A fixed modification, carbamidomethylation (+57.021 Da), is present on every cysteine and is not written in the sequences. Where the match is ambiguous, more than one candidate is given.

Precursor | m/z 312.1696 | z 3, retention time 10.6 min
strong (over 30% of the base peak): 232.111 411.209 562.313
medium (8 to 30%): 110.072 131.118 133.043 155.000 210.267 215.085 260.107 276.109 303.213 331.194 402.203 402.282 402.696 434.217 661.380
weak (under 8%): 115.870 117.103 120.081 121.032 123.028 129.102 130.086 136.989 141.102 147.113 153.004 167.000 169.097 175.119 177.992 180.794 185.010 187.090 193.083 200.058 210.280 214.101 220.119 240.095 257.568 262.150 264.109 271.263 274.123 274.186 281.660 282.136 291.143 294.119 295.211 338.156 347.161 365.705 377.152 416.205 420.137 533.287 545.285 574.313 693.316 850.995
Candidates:
1. ICVCVRK (high)
Mods: only the fixed ones
Elemental formula: C38H71N13O10S2
Theoretical neutral mass: 933.4888 Da
Cleavages seen: 6 of 6
Residues the ladder does not order: none
Ion assignments:
- 129.102: y1-H2O
- 130.086: y1-NH3
- 133.043: immonium C(cam)
- 147.113: y1
- 232.111: CV-CO internal
- 260.107: CV internal
- 274.123: b2
- 281.660: y4++
- 303.213: y2
- 331.194: y5++
- 402.282: y3
- 402.696: y6-NH3++
- 411.209: y6++
- 416.205: CVR internal
- 420.137: CVC internal
- 545.285: y4-NH3
- 562.313: y4
- 661.380: y5

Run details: Organism: Homo sapiens. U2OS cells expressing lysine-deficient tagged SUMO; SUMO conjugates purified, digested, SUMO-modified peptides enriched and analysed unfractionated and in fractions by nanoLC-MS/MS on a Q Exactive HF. Cleavage enzyme: trypsin. For these spectra the fragmentation method was HCD.